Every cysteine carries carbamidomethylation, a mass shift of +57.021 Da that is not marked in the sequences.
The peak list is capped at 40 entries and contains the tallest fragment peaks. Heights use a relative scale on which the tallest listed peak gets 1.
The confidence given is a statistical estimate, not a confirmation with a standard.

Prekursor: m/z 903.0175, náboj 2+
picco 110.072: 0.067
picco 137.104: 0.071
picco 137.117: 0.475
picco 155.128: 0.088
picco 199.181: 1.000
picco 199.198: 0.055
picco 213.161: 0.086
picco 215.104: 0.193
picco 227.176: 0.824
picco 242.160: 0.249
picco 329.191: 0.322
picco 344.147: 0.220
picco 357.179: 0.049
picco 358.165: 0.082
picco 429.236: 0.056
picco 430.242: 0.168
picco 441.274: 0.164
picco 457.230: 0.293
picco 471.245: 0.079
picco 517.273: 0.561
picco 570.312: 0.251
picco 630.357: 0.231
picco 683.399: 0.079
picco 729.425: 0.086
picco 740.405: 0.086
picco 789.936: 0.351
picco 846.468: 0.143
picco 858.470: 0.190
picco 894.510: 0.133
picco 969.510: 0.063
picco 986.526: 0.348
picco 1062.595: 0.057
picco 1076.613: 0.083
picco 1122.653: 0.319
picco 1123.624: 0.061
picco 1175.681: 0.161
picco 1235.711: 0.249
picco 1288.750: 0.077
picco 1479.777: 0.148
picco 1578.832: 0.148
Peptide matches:
* IIVDELK(+8)QEVISTSSK(+8) (99%)
PTMs: a heavy SILAC label on K7 and a heavy SILAC label on K16
Chemical formula: C66[13C]12H137N15[15N]4O28
Calculated monoisotopic mass: 1804.0164 Da
Precursor mass error: +2.2 ppm
Explained intensity: 94%
Bond coverage: 15 of 15
Source protein: Small ribosomal subunit protein RACK1 (RACK1, P63244)
Location: 265-280
Peak assignments:
- 137.117: y1-H2O
- 155.128: y1
- 199.181: a2
- 213.161: internal-IV
- 215.104: internal-VD
- 227.176: b2
- 242.160: y2
- 329.191: y3
- 344.147: internal-VDE
- 357.179: internal-QEV
- 358.165: internal-DEL
- 429.236: internal-EVIS
- 430.242: y4
- 441.274: b4
- 457.230: internal-IVDE
- 517.273: y5
- 570.312: b5
- 630.357: y6
- 683.399: b6
- 729.425: y7
- 740.405: y13^2+
- 789.936: y14^2+
- 846.468: y15^2+
- 858.470: y8
- 894.510: prec-NH3^2+
- 969.510: y9-NH3
- 986.526: y9
- 1076.613: b9
- 1122.653: y10
- 1175.681: b10
- 1235.711: y11
- 1288.750: b11
- 1479.777: y13

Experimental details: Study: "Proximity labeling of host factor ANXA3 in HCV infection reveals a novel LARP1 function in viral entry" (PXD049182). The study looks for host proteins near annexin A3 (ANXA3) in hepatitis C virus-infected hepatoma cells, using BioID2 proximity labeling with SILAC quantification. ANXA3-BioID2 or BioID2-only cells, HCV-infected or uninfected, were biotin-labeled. Sample conditions: organism: Homo sapiens; hepatitis C virus; strain: Huh7.5; material: cell lysate streptavidin pull-down; extract: biotinylated proteins, streptavidin enrichment, in-gel trypsin digest. The protein sample was treated with trypsin for digestion. MS/MS on Q Exactive, fragmentation by HCD.